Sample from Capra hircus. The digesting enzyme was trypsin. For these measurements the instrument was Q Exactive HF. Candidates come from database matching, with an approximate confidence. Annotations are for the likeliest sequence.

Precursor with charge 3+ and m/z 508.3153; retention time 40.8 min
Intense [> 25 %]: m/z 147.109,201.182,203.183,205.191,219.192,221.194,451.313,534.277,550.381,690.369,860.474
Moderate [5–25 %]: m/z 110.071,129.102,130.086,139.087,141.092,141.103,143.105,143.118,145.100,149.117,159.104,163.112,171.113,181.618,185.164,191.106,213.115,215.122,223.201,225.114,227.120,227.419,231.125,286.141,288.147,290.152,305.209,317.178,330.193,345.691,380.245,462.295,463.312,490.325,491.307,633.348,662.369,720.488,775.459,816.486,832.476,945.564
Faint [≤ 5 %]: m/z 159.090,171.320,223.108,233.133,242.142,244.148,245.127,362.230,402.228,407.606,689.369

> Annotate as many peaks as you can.
451.31 -> y1 | 550.38 -> y2 | 720.49 -> y4 | 362.23 -> b1 | 534.28 -> b2 | 633.35 -> b3 | 690.37 -> b4 | 860.47 -> b6 | 662.37 -> a4 | 832.48 -> a6 | 305.21 -> cleaved tag

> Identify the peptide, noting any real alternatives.
[iTRAQ8plex]-GD[Carbamidomethyl]VGLGLVK[iTRAQ8plex]
Certainty: 90%
Lower-ranked matches: nothing close

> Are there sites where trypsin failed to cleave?
Missed cleavages: none.

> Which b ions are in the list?
b1, b2, b3, b4 and b6.

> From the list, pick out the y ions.
y1, y2 and y4.

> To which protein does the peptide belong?
Staphylococcal nuclease domain-containing protein (SND1, A0A452FU71), residues 849 to 857 (other genes whose proteins hold it: 5).